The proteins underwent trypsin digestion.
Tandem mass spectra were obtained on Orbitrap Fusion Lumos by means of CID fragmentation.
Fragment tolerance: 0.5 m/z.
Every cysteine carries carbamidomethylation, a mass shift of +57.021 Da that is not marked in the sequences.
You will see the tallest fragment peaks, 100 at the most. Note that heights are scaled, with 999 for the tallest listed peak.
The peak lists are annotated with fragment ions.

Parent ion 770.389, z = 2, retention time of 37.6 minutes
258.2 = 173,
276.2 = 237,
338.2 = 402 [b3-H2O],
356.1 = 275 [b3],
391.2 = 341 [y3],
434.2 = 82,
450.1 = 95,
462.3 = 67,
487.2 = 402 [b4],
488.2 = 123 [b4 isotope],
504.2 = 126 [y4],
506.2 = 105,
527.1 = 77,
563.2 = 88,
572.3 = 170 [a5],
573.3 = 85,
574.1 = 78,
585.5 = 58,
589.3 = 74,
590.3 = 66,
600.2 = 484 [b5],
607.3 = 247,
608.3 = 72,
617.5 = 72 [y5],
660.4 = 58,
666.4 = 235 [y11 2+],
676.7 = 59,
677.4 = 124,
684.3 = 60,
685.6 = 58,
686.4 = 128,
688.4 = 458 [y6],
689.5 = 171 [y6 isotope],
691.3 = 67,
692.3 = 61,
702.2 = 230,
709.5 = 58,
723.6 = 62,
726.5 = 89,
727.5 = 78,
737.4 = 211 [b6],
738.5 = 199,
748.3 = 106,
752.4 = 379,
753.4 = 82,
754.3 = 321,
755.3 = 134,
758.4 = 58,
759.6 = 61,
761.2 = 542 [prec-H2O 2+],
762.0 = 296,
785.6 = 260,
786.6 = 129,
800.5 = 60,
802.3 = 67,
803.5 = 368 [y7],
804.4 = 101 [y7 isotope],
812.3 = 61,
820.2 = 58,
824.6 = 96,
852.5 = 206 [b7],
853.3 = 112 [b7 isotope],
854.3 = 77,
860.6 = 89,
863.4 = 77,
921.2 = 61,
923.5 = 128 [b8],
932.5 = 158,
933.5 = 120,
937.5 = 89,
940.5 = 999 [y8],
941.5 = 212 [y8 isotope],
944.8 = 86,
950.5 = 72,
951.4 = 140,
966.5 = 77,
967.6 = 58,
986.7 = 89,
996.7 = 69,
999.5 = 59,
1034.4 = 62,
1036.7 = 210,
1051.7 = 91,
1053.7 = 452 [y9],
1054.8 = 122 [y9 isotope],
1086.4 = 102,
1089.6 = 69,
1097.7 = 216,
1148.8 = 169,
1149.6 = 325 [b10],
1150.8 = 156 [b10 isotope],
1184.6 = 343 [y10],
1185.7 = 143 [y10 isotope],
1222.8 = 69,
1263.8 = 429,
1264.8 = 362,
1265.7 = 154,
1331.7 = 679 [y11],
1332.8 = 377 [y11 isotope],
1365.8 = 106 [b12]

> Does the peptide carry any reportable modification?
No, nothing to report.

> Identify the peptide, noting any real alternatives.
HAFMIHDALLSER
Assignment confidence: 99%
Alternatives: none

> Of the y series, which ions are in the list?
y3, y4, y5, y6, y7, y8, y9, y10 and y11.

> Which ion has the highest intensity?
m/z 940.5, ion y8, the last 8 residues (HDALLSER), charge 1+.